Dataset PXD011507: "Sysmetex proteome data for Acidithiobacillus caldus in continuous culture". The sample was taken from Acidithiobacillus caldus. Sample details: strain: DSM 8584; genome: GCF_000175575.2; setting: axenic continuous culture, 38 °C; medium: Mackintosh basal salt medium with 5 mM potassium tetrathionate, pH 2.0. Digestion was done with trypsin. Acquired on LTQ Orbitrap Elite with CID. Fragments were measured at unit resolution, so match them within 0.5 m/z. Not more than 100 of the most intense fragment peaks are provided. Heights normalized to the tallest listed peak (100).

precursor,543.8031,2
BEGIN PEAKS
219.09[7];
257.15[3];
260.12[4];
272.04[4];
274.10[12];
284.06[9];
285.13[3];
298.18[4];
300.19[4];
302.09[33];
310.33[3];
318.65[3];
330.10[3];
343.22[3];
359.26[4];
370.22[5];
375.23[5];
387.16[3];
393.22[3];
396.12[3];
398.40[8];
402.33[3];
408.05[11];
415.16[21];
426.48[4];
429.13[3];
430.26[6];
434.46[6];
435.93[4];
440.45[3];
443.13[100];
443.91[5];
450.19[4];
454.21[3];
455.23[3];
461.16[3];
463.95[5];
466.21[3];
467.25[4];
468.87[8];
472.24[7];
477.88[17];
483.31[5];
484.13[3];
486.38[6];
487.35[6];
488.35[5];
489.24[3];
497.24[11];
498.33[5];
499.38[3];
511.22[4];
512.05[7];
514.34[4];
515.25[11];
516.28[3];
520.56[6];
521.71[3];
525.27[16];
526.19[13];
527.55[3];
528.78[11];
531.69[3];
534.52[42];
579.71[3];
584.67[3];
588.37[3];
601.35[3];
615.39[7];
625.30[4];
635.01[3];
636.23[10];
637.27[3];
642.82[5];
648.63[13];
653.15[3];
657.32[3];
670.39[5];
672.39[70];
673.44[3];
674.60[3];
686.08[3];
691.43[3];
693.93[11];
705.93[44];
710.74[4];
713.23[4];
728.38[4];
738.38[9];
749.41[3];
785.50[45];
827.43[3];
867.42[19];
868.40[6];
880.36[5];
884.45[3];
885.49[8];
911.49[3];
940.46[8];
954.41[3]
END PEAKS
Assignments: 260.12 y(2); 274.10 a(2); 284.06 b(2)-H2O; 302.09 b(2); 359.26 y(3); 387.16 a(3); 415.16 b(3); 430.26 y(4); 454.21 b(4)-H2O; 472.24 b(4); 515.25 a(5); 525.27 b(5)-H2O; 534.52 precursor-H2O++; 615.39 y(7); 657.32 b(7); 672.39 y(8); 673.44 y(8) isotope; 728.38 b(8); 785.50 y(9); 827.43 b(9); 940.46 b(10)
Ranked matches:
* DWLGAGGAVLK, probability 99%
Modifications: none
Chemical formula: C50H79N13O14
Calculated monoisotopic mass: 1085.5869 Da
Cleavages seen: 7 of 10
Protein's organism: Acidithiobacillus caldus
Observed mass: 1085.592 Da
Order not fixed by the main ion series: D1-W2, A5-G7